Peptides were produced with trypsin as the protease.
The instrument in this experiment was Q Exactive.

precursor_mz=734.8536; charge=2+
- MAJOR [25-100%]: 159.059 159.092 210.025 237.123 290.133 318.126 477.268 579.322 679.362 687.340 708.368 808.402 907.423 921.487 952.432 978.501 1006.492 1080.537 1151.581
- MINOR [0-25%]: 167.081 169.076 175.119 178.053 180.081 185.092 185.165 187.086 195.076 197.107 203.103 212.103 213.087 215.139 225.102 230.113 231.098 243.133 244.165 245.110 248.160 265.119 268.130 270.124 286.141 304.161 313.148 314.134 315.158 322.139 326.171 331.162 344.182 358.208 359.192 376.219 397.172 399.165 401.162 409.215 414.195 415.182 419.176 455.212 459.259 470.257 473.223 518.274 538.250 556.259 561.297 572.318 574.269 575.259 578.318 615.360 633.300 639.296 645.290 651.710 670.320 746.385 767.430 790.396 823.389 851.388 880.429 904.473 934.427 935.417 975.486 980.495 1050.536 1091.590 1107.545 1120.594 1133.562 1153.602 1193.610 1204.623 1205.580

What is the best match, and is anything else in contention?
MWTELETTTQTK 0.99

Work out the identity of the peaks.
[(159.092, "imm W"), (248.160, "y2"), (290.133, "a2"), (313.148, "int. TTQ-H2O"), (318.126, "b2"), (326.171, "int. TEL-H2O"), (331.162, "int. TTQ"), (344.182, "int. TEL"), (358.208, "y3-H2O"), (359.192, "y3-NH3"), (376.219, "y3"), (401.162, "b3-H2O"), (419.176, "b3"), (459.259, "y4-H2O"), (473.223, "int. TELE"), (477.268, "y4"), (578.318, "y5"), (679.362, "y6"), (790.396, "y7-H2O"), (808.402, "y7"), (904.473, "y8-NH3"), (921.487, "y8"), (1050.536, "y9"), (1133.562, "y10-H2O"), (1151.581, "y10")]

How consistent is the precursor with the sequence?
By calculation the m/z is 734.8530, which means an error of +0.7 ppm.

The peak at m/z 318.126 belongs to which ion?
m/z 318.126 corresponds to b2, i.e. the first 2 residues (MW), charge 1+.